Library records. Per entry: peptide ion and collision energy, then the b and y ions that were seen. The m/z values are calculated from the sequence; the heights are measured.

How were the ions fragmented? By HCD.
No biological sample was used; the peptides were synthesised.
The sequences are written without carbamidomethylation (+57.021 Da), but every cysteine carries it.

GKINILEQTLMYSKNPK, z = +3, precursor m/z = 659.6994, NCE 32
(147.11 1243) y1+
(186.12 10000) b2+
(244.17 5220) y2+
(287.17 417) y5++
(299.21 3337) b3+
(320.21 257) b6++
(358.21 3508) y3+
(368.70 1688) y6++
(384.73 652) b7++
(413.25 1183) b4+
(434.22 2230) y7++
(448.76 363) b8++
(486.30 1565) y4+
(490.77 1816) y8++
(499.29 1159) b9++
(526.33 2983) b5+
(541.29 454) y9++
(573.34 5396) y5+
(605.32 836) y10++
(639.42 1947) b6+
(669.84 1111) y11++
(726.38 2908) y12++
(736.40 9229) y6+
(768.46 1799) b7+
(782.92 1220) y13++
(839.95 2773) y14++
(867.44 8735) y7+
(896.49 3328) y15++
(980.52 3657) y8+
(997.57 2576) b9+
(1081.57 1692) y9+
(1110.65 928) b10+
(1209.63 951) y10+
(1241.69 343) b11+
(1338.67 1022) y11+
(1451.76 543) y12+

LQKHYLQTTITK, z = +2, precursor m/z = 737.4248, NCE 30
(147.11 2272) y1+
(242.15 5454) b2+
(248.16 6108) y2+
(361.24 974) y3+
(552.81 4082) y9++
(557.31 2964) b9++
(616.85 5981) y10++
(670.37 1134) b5+
(680.88 1187) y11++
(691.40 994) y6+
(783.45 787) b6+
(804.48 3555) y7+
(967.55 6406) y8+
(1012.56 652) b8+
(1104.60 10000) y9+
(1226.69 1221) b10+
(1232.70 3359) y10+
(1327.74 745) b11+

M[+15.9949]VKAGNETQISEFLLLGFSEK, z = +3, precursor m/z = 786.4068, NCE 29
(147.11 2196) y1+
(363.19 2786) y3+
(373.68 1088) b7++
(424.20 1498) b8++
(488.23 3713) b9++
(510.26 1783) y4+
(544.77 1989) b10++
(567.28 9966) y5+
(588.29 907) b11++
(680.36 5557) y6+
(726.35 1758) b13++
(746.35 1165) b7+
(793.45 6987) y7+
(806.44 1138) y14++
(839.43 1205) b15++
(847.40 1969) b8+
(906.53 3066) y8+
(975.46 4692) b9+
(1041.53 10000) b19++
(1053.60 4834) y9+
(1088.54 1013) b10+
(1182.64 3018) y10+
(1269.67 5195) y11+
(1382.76 1484) y12+

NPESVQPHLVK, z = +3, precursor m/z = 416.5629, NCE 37
(147.11 6782) y1+
(212.10 967) b2+
(246.18 3337) y2+
(248.67 858) y4++
(297.19 2407) y5++
(341.15 390) b3+
(359.27 4717) y3+
(361.22 173) y6++
(410.76 127) y7++
(428.18 1471) b4+
(454.27 79) y8++
(496.32 3838) y4+
(593.38 10000) y5+
(721.44 472) y6+
(820.50 733) y7+
(907.54 305) y8+
(1036.58 86) y9+

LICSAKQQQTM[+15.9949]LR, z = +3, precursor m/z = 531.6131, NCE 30
(175.12 486) y1+
(227.18 1320) b2+
(288.20 147) y2+
(387.21 322) b3+
(435.24 98) y3+
(524.78 854) y8++
(536.29 599) y4+
(560.30 1108) y9++
(603.82 2329) y10++
(664.34 793) y5+
(683.83 10000) y11++
(740.37 887) y12++
(792.40 922) y6+
(920.46 1357) y7+
(1048.56 277) y8+
(1119.59 142) y9+

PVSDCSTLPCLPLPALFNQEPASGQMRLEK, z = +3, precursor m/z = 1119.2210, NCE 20
(197.13 293) b2+
(284.16 381) b3+
(399.19 880) b4+
(558.80 572) y10++
(559.22 452) b5+
(623.32 256) y11++
(646.25 612) b6+
(747.30 635) b7+
(860.38 3662) b8+
(874.44 310) y15++
(958.49 1315) y17++
(1063.56 1655) y19++
(1116.58 748) y10+
(1200.11 309) y21++
(1230.55 515) b11+
(1248.64 10000) y22++
(1305.18 1154) y23++
(1355.71 880) y24++
(1399.22 542) y25++
(1440.69 422) b13+
(1479.24 640) y26++
(1487.73 205) y13+
(1580.27 500) y28++

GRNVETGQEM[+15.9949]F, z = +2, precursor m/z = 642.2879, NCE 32
(166.09 1473) y1+
(214.13 544) b2+
(313.12 4592) y2+
(328.17 853) b3+
(329.17 274) b6++
(357.68 384) b7++
(421.71 1249) b8++
(427.24 1956) b4+
(442.16 750) y3+
(486.23 1865) b9++
(556.28 7412) b5+
(559.75 278) b10++
(627.24 201) y5+
(657.33 4612) b6+
(714.35 3154) b7+
(728.29 482) y6+
(842.41 9507) b8+
(971.45 10000) b9+
(1118.49 1214) b10+

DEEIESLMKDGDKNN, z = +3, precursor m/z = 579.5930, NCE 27
(133.06 2202) y1+
(245.08 7388) b2+
(247.10 773) y2+
(374.12 3513) b3+
(375.20 416) y3+
(395.69 621) y7++
(461.21 976) y8++
(487.20 360) b4+
(490.23 200) y4+
(517.75 485) y9++
(538.25 148) b9++
(547.25 561) y5+
(561.27 3530) y10++
(625.79 6968) y11++
(662.27 862) y6+
(682.33 6953) y12++
(745.84 299) b13++
(746.85 10000) y13++
(790.37 725) y7+
(811.37 239) y14++
(816.36 385) b7+
(921.41 536) y8+
(1034.49 144) y9+
(1121.53 348) y10+
(1247.55 132) b11+
(1250.57 169) y11+

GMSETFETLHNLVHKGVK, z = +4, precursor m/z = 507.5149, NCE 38
(147.11 6807) y1+
(189.07 6050) b2+
(246.18 1735) y2+
(276.10 1538) b3+
(284.68 859) y5++
(303.20 8867) y3+
(431.30 9136) y4+
(447.78 984) y8++
(516.31 10000) y9++
(568.36 9224) y5+
(572.85 2637) y10++
(623.37 4263) y11++
(667.42 5298) y6+
(687.90 5542) y12++
(761.43 4360) y13++
(780.51 3625) y7+
(811.95 2839) y14++
(894.55 8677) y8+
(1031.61 6040) y9+
(1144.69 1248) y10+
(1245.74 344) y11+
(1374.79 383) y12+

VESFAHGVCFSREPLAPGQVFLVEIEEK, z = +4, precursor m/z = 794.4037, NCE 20
(147.11 88) y1+
(229.12 276) b2+
(276.16 253) y2+
(405.20 446) y3+
(430.24 200) y7++
(503.78 1104) y8++
(518.28 692) y4+
(553.31 433) y9++
(647.32 1555) y5+
(690.67 775) b19+++
(694.38 2343) y12++
(723.69 2949) b20+++
(729.90 446) y13++
(746.39 4136) y6+
(753.84 257) b13++
(772.71 1191) b21+++
(783.40 224) y20+++
(810.41 764) b22+++
(843.43 275) b23+++
(858.91 813) b15++
(859.48 2808) y7+
(886.44 292) b24+++
(894.43 10000) b16++
(942.96 231) b17++
(971.47 934) b18++
(982.83 391) y26+++
(1006.55 3977) y8+
(1035.50 5063) b19++
(1085.03 3728) b20++
(1105.61 980) y9+
(1158.57 1141) b21++
(1215.11 356) b22++
(1329.16 235) b24++

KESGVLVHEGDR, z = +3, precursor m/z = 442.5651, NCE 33
(175.12 4922) y1+
(258.14 613) b2+
(307.14 7402) y5++
(345.18 1109) b3+
(347.17 3379) y3+
(356.67 1658) y6++
(357.21 1654) b7++
(413.21 1694) y7++
(476.21 6074) y4+
(491.26 1132) y9++
(501.27 1429) b5+
(534.78 2822) y10++
(599.30 2046) y11++
(613.27 10000) y5+
(614.35 1796) b6+
(712.34 4714) y6+
(825.42 3621) y7+

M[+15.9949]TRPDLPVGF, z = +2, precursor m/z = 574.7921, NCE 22
(166.09 2452) y1+
(223.11 6958) y2+
(249.09 41) b2+
(309.14 34) b5++
(322.18 122) y3+
(365.68 674) b6++
(405.19 719) b3+
(414.21 7114) b7++
(419.23 4360) y4+
(463.74 2103) b8++
(492.25 2856) b9++
(532.31 197) y5+
(617.27 878) b5+
(730.36 10000) b6+
(744.39 239) y7+
(827.41 62) b7+
(900.49 130) y8+
(926.48 7656) b8+
(983.50 2383) b9+

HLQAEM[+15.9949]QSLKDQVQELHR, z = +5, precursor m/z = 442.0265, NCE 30
(156.59 1022) y2++
(175.12 7061) y1+
(190.11 795) b3++
(213.13 1329) y3++
(251.15 8564) b2+
(312.18 6685) y2+
(379.21 5869) b3+
(391.22 720) y6++
(425.26 5732) y3+
(450.25 9673) b4+
(451.58 2277) y11+++
(554.30 9707) y4+
(576.81 5181) y9++
(579.29 6655) b5+
(676.87 1332) y11++
(682.36 10000) y5+
(781.43 1400) y6+
(1024.52 810) y8+